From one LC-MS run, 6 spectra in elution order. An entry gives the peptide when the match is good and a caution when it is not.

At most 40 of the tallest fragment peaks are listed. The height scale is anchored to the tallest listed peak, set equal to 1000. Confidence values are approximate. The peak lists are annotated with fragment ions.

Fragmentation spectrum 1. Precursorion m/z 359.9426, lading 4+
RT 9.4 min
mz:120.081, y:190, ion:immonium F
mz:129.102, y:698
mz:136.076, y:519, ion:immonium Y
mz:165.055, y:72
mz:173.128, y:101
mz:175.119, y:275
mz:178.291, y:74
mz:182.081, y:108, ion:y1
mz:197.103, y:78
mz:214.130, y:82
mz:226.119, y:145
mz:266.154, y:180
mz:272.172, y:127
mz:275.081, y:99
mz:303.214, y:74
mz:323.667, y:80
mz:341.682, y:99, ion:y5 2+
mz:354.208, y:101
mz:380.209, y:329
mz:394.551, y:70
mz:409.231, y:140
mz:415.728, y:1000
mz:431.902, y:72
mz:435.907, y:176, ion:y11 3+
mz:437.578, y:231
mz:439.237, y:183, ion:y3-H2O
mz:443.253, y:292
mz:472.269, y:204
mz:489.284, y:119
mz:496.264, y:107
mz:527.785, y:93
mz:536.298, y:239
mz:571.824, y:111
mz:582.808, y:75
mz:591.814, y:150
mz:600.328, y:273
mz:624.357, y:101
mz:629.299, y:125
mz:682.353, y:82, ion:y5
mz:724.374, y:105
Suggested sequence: MGRPQGKPQKFY
Estimated probability: 0.90

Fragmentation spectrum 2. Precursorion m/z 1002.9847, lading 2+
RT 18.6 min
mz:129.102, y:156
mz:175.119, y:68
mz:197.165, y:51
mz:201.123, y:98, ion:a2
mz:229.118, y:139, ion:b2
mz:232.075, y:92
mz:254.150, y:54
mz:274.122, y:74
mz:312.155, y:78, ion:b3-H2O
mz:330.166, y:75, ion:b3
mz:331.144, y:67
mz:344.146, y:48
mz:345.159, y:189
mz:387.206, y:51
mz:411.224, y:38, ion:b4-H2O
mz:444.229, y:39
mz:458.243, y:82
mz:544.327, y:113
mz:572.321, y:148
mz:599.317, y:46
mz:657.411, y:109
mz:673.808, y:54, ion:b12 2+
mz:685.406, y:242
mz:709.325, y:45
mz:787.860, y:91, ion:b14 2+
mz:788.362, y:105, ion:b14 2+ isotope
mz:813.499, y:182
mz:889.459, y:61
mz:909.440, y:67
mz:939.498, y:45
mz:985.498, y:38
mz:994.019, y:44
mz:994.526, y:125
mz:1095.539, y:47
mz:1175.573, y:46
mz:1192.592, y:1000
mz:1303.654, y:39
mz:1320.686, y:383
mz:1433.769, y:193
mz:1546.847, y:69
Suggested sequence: VETVKSDNKDDDIDIDAI
Estimated probability: 0.60
Another precursor seems to contribute: KVAC(+57.02)LIKPSVSISFNGER (2+, m/z 1003.05): y1 175.12, b5 572.32, b6 685.41, y6 709.33, b7 813.50, y8 909.44, y10 1095.54, y11 1192.59, y12 1320.69, y13 1433.77

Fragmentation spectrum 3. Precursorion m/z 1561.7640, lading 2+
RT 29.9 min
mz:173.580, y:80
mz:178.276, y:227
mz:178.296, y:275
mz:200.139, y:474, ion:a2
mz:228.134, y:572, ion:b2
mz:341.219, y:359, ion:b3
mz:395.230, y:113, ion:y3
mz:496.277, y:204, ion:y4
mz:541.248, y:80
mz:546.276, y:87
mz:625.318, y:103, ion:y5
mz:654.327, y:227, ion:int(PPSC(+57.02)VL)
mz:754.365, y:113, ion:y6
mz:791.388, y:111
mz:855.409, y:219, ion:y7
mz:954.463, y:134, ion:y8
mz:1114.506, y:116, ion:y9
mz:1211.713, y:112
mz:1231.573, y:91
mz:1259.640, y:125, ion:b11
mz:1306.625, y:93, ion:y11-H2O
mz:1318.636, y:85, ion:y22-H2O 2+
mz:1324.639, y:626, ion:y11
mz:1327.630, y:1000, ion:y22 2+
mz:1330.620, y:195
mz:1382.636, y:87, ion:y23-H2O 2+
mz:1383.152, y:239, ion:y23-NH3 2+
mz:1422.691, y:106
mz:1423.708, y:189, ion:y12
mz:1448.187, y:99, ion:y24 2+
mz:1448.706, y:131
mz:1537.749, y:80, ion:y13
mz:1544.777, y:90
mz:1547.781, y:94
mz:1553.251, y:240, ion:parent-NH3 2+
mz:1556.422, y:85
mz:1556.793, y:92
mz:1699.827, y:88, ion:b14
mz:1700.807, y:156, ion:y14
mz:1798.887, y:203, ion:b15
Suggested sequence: NIIQPPSC(+57.02)VLHYYNVPLC(+57.02)VTEETFTK
Estimated probability: 0.99

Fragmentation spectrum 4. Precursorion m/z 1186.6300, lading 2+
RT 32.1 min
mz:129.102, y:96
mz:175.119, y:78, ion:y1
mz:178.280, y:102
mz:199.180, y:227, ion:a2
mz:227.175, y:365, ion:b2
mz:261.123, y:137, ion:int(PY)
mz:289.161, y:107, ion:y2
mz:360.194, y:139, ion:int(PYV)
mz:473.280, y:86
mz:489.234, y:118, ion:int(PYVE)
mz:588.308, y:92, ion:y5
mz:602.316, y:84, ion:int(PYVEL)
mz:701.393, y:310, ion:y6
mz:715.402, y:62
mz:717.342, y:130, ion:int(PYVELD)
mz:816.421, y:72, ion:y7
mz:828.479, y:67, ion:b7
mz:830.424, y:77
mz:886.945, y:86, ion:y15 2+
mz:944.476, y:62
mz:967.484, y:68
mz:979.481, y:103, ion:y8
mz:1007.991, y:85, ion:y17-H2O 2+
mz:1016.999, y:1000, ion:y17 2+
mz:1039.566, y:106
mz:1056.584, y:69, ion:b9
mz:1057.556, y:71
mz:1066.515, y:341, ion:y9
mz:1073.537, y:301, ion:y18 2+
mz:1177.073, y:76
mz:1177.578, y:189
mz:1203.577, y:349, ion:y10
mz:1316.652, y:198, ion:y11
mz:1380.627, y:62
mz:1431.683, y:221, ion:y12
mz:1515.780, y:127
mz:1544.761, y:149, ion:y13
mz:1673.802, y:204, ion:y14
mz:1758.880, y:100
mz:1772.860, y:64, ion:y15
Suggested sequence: LILPYVELDLHSYDLGIENR
Estimated probability: 0.99

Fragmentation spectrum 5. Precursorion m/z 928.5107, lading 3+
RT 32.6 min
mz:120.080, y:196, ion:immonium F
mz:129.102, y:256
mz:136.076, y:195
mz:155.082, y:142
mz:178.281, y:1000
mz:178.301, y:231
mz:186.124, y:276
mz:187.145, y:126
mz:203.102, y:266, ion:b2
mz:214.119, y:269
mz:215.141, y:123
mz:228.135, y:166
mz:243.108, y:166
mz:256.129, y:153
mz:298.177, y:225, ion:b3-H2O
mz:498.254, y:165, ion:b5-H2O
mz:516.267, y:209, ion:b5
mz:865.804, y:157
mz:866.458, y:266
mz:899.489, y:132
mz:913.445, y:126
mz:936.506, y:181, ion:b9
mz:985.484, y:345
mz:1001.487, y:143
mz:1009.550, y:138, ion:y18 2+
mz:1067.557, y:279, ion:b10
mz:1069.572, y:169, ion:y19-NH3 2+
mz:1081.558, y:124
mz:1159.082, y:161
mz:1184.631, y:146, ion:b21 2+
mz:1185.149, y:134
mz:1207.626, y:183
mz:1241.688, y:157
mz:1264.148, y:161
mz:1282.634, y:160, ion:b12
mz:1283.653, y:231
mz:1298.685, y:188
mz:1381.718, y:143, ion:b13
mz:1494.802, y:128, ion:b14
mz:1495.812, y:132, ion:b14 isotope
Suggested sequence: TTIEAIHGLMSQVIKDKLFNQINVA
Estimated probability: 0.90

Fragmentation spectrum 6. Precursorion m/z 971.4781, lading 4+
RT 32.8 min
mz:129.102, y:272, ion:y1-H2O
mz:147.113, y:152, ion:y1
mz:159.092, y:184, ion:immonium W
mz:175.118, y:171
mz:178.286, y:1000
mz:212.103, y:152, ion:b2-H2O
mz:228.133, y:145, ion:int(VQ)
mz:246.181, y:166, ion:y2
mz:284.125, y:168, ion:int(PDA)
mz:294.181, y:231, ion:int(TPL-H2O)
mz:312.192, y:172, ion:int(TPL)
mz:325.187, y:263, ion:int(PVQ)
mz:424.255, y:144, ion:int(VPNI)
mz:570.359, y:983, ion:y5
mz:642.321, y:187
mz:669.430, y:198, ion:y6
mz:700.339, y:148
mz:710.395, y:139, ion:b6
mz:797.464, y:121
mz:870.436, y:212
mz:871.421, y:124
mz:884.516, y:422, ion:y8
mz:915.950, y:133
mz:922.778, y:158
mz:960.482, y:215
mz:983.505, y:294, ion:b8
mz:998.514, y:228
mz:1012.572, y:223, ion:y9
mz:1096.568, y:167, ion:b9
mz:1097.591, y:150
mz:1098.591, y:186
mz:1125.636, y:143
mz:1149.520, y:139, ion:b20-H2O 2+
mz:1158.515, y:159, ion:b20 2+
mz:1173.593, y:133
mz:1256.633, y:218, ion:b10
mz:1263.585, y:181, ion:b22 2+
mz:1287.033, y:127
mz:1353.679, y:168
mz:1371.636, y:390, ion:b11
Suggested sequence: QTRPVQSWLC(+57.02)DPDAMEQGDTPLTMLQSQVPNIVK
Estimated probability: 0.90

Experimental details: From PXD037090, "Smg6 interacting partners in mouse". Sample species: Mus musculus. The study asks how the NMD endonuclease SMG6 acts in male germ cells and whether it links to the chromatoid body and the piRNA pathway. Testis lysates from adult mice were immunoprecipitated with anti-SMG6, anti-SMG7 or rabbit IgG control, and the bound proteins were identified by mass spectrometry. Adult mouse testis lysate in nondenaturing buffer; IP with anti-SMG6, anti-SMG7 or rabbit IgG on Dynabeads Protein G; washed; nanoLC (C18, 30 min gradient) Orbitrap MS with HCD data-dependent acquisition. The sample: material: chromatoid body from testis; genotype: Smg6 germ-cell conditional knockout (Ngn3-Cre); extract: DDX4 immunoprecipitation (chromatoid body isolation). Protease for the digest: trypsin. The measurements used LTQ Orbitrap Elite as the mass spectrometer and HCD for fragmentation.